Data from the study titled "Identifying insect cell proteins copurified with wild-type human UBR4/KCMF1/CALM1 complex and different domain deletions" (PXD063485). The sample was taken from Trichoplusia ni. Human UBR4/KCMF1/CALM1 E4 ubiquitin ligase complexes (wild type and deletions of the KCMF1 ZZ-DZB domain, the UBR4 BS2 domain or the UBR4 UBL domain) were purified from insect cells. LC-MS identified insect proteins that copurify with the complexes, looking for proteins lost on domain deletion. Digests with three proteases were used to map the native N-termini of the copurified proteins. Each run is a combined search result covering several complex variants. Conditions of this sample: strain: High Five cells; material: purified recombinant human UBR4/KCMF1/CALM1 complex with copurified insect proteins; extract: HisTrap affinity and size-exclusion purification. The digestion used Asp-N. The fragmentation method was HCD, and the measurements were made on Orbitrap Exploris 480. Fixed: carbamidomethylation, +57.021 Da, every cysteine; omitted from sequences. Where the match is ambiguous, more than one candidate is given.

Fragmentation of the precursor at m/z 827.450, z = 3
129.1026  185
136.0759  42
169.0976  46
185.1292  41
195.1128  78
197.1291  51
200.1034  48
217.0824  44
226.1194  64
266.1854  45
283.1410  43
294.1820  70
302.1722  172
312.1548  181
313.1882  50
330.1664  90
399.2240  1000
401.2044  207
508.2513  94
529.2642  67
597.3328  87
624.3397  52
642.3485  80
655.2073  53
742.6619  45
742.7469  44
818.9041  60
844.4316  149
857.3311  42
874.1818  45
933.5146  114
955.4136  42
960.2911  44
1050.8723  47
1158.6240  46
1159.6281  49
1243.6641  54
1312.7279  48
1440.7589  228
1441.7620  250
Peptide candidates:
1. DTLAQLPAAAGTKPPAAPQGPQPPVS 90%
Elemental formula: C110H178N30O35
Share of listed intensity explained: 59%
Backbone bonds with an ion: 8 of 25
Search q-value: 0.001
Species: Trichoplusia ni
Neutral mass: 2479.328 Da
Order not shown by the fragments: D1-T2, P7-G20, P21-Q22, P24-S26
Fragment matches:
- 169.0976: internal PA
- 185.1292: internal LA
- 195.1128: internal PP
- 197.1291: internal PV
- 200.1034: internal AQ
- 217.0824: b2
- 226.1194: internal PQ
- 283.1410: internal PQG
- 294.1820: internal PPV
- 302.1722: y3
- 312.1548: b3-H2O
- 313.1882: internal LAQ
- 330.1664: b3
- 399.2240: y4
- 401.2044: b4
- 508.2513: internal PQGPQ
- 529.2642: b5
- 624.3397: y6
- 642.3485: b6